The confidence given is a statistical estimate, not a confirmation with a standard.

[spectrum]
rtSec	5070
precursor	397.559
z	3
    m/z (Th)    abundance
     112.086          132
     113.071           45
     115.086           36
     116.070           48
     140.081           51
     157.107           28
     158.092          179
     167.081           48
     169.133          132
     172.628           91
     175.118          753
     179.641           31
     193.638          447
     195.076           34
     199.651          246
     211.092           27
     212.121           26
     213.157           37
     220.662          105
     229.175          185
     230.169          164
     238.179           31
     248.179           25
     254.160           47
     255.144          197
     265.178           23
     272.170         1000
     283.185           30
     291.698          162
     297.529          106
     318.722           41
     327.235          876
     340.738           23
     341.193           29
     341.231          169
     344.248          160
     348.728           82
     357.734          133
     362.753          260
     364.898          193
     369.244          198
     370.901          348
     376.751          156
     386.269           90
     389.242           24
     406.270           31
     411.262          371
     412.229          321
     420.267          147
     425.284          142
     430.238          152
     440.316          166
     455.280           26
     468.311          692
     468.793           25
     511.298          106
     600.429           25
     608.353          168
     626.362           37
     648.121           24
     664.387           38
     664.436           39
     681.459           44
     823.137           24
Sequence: [TMT6plex]-RVPVAS[Phospho]PR
ID confidence: 99%
Calculated monoisotopic mass: 1189.6535 Da; Cleavages seen: 6 of 7; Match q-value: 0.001; Order not fixed by the main ion series: V2-P3
Matched peaks:
112.086	immonium R-NH3
157.107	y1-H2O
158.092	y1-NH3
175.118	y1
193.638	b1²⁺
230.169	tag ion
254.160	y2-H2O
255.144	y2-NH3
272.170	y2
283.185	b3-NH3²⁺
291.698	b3²⁺
341.193	y3-H3PO4
341.231	b4²⁺
364.898	prec-H3PO4³⁺
376.751	b5²⁺
386.269	b1
411.262	b6-H3PO4²⁺
412.229	y4-H3PO4
468.311	b2-NH3
511.298	y5-H3PO4
608.353	y6-H3PO4
664.436	b4-NH3
681.459	b4

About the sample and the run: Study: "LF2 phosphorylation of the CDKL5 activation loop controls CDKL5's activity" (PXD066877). The sample under study is from Chlamydomonas reinhardtii. Conditions of this sample: method: TMT 6-plex, Q Exactive Plus. Digestion of the proteins employed trypsin. Fragmentation was done with HCD.